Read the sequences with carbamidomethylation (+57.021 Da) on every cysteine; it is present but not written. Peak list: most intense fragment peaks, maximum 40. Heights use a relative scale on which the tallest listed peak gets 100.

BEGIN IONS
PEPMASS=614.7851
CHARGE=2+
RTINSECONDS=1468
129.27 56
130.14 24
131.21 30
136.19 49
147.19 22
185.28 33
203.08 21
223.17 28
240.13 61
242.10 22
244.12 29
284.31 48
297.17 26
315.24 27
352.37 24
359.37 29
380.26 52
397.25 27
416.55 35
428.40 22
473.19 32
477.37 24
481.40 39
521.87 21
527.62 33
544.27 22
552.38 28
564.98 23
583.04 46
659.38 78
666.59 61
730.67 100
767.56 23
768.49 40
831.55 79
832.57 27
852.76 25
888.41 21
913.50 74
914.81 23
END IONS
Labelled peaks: y1 +K 147.19; y2 +H 284.31; y3 +I 397.25; y4 +M[Oxidation] 544.27; y5 +D 659.38; y6 +A 730.67; y7 +T 831.55; y7^2 416.55; b2 +[Gln->pyro-Glu]-QQ 240.13; b3 +G 297.17; y1-H2O 129.27; b2-NH3 223.17; b4-H2O 380.26; b5-H2O 481.40; b6-H2O 552.38
Suggested sequence: [Gln->pyro-Glu]-QQGTTADM[Oxidation]IHK - 0.99
Molecular formula: C50H81N15O19S
Error: +0.2 ppm
Backbone bonds with an ion: 9 of 10
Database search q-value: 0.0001
Observed mass: 1227.556 Da
Order not fixed by the main ion series: Q1-Q2

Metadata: The enzyme used for digestion was trypsin. The fragments were produced by HCD. Fragment tolerance: 0.5 m/z.